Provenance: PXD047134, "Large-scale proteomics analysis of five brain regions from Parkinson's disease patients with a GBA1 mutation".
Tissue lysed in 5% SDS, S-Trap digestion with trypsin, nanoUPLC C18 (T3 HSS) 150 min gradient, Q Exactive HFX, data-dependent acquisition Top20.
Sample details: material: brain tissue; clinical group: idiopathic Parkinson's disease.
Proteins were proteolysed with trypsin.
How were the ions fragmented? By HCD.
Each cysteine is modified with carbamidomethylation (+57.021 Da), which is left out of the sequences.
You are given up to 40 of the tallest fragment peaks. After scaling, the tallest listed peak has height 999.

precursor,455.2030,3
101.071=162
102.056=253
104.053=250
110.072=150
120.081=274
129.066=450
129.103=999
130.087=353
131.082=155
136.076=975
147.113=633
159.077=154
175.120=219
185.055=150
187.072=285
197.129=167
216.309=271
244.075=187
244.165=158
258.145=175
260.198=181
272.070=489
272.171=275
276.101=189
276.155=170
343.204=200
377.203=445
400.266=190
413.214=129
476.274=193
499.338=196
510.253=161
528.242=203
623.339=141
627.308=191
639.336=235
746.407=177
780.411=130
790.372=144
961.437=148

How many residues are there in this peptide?
11 residues in total.

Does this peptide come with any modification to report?
No, there is none to report.

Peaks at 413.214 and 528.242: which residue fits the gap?
A gap of 115.028 fits aspartate (D), residue mass 115.027.

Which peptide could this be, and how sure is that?
ECIGNYVDHEK
How sure: secure, 99%

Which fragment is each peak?
102.056 a1+; 110.072 imm H; 129.103 y1-H2O+; 130.087 y1-NH3+; 136.076 imm Y; 147.113 y1+; 258.145 y2-H2O+; 272.070 b2-H2O+; 276.155 y2+; 413.214 y3+; 528.242 y4+; 627.308 y5+; 790.372 y6+; 961.437 y8+

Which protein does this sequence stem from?
Voltage-dependent R-type calcium channel subunit alpha-1E (CACNA1E, Q15878), residues 1328 to 1338.

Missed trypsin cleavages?
No missed sites.